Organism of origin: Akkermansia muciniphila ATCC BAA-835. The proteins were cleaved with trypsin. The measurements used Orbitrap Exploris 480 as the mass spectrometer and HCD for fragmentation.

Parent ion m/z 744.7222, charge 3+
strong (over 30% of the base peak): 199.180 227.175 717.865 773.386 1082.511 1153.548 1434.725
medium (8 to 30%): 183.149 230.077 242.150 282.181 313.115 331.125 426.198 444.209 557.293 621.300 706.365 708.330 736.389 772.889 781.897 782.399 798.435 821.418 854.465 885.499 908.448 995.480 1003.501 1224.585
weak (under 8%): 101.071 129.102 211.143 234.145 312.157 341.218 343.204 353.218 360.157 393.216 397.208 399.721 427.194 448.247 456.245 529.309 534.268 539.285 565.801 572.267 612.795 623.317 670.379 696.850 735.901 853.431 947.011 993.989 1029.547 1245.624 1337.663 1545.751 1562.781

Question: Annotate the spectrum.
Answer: 234.145 y2+ +SK, 397.208 y3+ +Y, 534.268 y4+ +H, 621.300 y5+ +S, 708.330 y6+ +S, 821.418 y7+ +L, 908.448 y8+ +S, 995.480 y9+ +S, 1082.511 y10+ +S, 1153.548 y11+ +A, 1224.585 y12+ +A, 612.795 y12++, 1337.663 y13+ +L, 1434.725 y14+ +P, 717.865 y14++, 1562.781 y15+ +Q, 781.897 y15++, 1003.501 y19++, 227.175 b2+ +LI, 341.218 b3+ +N, 456.245 b4+ +D, 557.293 b5+ +T, 670.379 b6+ +I, 798.435 b7+ +Q, 129.102 y1-H2O+, 1545.751 y15-NH3+, 772.889 y15-H2O++, 773.386 y15-NH3++, 539.285 b5-H2O+, 199.180 a2+, 183.149 int(PL-CO), 211.143 int(PL), 230.077 int(ND), 242.150 int(IQ), 282.181 int(PLA), 313.115 int(NDT-H2O), 331.125 int(NDT), 353.218 int(PLAA), 444.209 int(INDT), 101.071 Imm-Q, 782.399 y15++ M+1

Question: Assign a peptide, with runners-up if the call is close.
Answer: LINDTIQPLAASSSLSSHYSK, very high, 99%

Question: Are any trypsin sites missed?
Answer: Zero.

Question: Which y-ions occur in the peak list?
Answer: y2, y3, y4, y5, y6, y7, y8, y9, y10, y11, y12, y13, y14, y15 and y19.